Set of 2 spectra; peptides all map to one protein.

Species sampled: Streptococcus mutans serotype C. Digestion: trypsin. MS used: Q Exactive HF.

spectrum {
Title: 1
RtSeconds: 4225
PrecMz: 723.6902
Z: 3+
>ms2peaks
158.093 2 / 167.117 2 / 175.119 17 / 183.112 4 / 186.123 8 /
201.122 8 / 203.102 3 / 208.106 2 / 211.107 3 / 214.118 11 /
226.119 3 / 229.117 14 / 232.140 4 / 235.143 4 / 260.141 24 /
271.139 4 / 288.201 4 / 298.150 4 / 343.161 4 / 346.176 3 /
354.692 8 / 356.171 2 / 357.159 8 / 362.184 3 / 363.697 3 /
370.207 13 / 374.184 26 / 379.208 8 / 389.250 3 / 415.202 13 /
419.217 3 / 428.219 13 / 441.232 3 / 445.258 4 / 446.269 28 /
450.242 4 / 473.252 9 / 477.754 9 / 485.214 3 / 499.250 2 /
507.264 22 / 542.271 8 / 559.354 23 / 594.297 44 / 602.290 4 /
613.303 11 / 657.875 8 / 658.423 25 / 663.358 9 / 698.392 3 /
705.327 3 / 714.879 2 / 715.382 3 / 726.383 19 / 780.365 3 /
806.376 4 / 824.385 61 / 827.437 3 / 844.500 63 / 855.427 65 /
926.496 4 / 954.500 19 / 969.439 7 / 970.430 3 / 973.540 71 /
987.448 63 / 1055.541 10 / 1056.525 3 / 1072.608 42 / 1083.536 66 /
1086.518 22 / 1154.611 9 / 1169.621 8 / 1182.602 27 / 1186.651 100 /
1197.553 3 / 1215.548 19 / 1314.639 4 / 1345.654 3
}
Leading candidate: SRGNPTLEVEVYTESGAFGR (confident)
Assigned peaks: 158.093 is y(1)-NH3, 175.119 is y(1), 201.122 is internal EV-CO, 208.106 is b(4)++, 211.107 is internal EV-H2O, 229.117 is internal EV, 232.140 is y(2), 298.150 is b(6)-H2O++, 354.692 is b(7)-H2O++, 362.184 is y(3)-NH3, 363.697 is b(7)++, 379.208 is y(3), 415.202 is b(4), 419.217 is b(8)-H2O++, 428.219 is b(8)++, 441.232 is internal PTLE, 450.242 is y(4), 477.754 is b(9)++, 485.214 is y(9)-H2O++, 507.264 is y(5), 542.271 is b(10)++, 594.297 is y(6), 613.303 is b(6), 698.392 is a(7), 705.327 is y(7)-H2O, 726.383 is b(7), 806.376 is y(8)-H2O, 824.385 is y(8), 827.437 is a(8), 855.427 is b(8), 926.496 is a(9), 954.500 is b(9), 969.439 is y(9)-H2O, 970.430 is y(9)-NH3, 987.448 is y(9), 1055.541 is a(10), 1083.536 is b(10), 1086.518 is y(10), 1154.611 is a(11), 1182.602 is b(11), 1197.553 is y(11)-H2O, 1215.548 is y(11), 1314.639 is y(12), 1345.654 is b(12)

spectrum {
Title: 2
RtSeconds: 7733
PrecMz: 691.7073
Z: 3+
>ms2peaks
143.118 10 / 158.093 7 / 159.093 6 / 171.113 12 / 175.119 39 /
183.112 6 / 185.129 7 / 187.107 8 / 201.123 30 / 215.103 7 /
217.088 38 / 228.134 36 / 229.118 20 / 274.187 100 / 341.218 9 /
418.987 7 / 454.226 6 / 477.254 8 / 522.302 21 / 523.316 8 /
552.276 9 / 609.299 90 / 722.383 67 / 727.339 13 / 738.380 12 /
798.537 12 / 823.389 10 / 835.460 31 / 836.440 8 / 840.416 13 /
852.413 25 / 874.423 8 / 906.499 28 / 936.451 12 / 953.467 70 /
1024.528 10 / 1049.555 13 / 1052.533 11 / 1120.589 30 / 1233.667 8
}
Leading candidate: AVDNVNNIIAE(+14.02)ALIGYDVR (probable)
Assigned peaks: 143.118 is a(2), 158.093 is y(1)-NH3, 171.113 is b(2), 175.119 is y(1), 185.129 is internal IA, 187.107 is internal VD-CO, 215.103 is internal VD, 228.134 is internal NI, 274.187 is y(2), 341.218 is internal NII, 552.276 is y(4), 609.299 is y(5), 722.383 is y(6), 727.339 is b(7), 823.389 is b(8)-NH3, 835.460 is y(7), 840.416 is b(8), 906.499 is y(8), 1024.528 is b(10), 1049.555 is y(9), 1120.589 is y(10), 1233.667 is y(11)

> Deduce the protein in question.
Enolase (eno, Q8DTS9).

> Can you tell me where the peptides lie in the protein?
SRGNPTLEVEVYTESGAFGR (15-34), AVDNVNNIIAEALIGYDVR (67-85).

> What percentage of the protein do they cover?
The protein has 432 residues and they cover 39 of them (9%).